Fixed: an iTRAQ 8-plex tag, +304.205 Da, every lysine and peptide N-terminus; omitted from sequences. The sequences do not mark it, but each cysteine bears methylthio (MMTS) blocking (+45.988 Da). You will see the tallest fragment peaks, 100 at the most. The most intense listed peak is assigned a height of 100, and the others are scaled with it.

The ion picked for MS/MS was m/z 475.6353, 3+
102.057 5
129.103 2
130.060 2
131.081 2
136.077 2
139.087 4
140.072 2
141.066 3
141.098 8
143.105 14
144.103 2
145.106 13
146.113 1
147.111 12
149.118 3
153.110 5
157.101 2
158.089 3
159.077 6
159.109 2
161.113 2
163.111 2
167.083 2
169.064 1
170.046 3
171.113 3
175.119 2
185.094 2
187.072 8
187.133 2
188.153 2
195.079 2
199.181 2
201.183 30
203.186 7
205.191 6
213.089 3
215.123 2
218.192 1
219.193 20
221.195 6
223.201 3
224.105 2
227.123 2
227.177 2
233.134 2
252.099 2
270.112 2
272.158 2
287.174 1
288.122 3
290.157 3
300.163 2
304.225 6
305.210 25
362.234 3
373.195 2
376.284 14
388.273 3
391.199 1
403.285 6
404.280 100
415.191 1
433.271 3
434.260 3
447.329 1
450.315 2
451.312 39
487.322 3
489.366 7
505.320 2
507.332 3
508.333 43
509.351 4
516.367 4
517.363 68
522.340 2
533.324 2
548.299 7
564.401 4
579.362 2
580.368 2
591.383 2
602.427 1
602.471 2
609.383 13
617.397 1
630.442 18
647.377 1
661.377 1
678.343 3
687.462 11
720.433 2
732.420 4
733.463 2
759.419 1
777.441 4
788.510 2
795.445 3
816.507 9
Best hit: VLLGETGK
Probability correct: 99%
Other contenders: none
Theoretical neutral mass: 1423.8860 Da
Precursor error: -1.3 ppm
Bonds covered: 7 of 7
Organism: Homo sapiens
Neutral mass: 1423.884 Da
Annotation: 131.081 = int TG-CO, 141.066 = int TG-H2O, 159.077 = int TG, 171.113 = int LG, 305.210 = tag ion, 376.284 = a1, 404.280 = b1, 451.312 = y1, 489.366 = a2, 508.333 = y2, 517.363 = b2, 591.383 = y3-H2O, 609.383 = y3, 630.442 = b3, 687.462 = b4, 777.441 = y5-H2O, 788.510 = a5, 795.445 = y5, 816.507 = b5

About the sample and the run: The origin of the sample is Homo sapiens. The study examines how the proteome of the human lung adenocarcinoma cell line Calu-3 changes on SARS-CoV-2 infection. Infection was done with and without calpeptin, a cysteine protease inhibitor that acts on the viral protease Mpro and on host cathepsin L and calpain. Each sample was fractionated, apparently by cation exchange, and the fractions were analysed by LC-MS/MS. Recorded for this sample: strain: Calu-3; material: cells. The peptides result from digestion with trypsin. What were the spectra measured on? TripleTOF 5600.